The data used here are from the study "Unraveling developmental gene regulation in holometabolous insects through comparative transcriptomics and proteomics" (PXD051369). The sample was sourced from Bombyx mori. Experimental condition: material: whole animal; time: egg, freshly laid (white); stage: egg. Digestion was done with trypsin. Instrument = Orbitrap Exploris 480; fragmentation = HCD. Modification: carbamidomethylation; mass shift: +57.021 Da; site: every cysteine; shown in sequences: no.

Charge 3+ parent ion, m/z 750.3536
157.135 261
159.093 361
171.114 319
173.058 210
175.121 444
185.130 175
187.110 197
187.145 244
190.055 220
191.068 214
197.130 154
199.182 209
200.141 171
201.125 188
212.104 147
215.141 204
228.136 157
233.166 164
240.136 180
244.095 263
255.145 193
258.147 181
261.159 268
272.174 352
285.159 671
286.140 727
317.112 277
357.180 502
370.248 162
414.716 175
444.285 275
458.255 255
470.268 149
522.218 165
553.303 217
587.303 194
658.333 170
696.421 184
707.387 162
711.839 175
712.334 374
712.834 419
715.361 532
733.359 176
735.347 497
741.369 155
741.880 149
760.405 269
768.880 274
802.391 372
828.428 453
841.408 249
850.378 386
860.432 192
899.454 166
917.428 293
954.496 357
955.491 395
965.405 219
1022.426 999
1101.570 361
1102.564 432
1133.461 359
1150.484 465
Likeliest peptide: DGLALTLSNDVQGDDGRPAYGD, 99%
Theoretical neutral mass: 2248.0244 Da; Error: +6.5 ppm; Intensity explained: 34%; Bonds covered: 11 of 21; Measured neutral mass: 2248.039 Da; Peptide ends: one end was not made by the enzyme
Marked peaks: 173.058 (b2) | 191.068 (y2) | 258.147 (a3) | 285.159 (internal VQG) | 286.140 (b3) | 317.112 (internal SND) | 357.180 (b4) | 470.268 (b5) | 522.218 (y5) | 553.303 (b6-H2O) | 735.347 (y7) | 850.378 (y8) | 965.405 (y9) | 1022.426 (y10) | 1133.461 (y11-NH3) | 1150.484 (y11)